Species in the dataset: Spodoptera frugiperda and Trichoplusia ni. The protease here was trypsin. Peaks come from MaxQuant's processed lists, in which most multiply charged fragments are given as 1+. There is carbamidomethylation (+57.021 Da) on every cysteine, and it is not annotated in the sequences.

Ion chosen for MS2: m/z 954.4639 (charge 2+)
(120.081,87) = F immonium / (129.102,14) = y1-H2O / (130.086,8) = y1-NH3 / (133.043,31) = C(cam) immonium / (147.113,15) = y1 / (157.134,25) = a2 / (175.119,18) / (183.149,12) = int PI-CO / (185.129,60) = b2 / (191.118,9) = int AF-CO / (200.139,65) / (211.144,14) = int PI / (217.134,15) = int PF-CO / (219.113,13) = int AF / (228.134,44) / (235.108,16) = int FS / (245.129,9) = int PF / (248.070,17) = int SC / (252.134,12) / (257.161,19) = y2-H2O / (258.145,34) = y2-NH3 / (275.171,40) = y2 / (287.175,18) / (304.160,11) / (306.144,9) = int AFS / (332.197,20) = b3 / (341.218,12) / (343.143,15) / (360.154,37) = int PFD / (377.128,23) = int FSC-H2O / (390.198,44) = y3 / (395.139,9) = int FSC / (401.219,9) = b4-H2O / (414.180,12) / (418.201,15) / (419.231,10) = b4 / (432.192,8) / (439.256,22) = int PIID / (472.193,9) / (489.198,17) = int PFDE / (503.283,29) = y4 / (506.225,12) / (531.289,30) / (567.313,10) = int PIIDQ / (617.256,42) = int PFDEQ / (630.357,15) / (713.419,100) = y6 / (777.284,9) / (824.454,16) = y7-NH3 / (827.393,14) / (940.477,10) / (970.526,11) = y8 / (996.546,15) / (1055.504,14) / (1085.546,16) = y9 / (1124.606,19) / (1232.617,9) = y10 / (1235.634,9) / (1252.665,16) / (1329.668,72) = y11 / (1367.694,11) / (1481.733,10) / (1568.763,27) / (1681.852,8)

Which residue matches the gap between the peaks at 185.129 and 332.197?
They sit 147.068 apart, and that matches phenylalanine (F) (residue mass 147.068).

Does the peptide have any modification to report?
No.

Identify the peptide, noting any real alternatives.
1. IAFSCPFDEQPIIDQK	0.99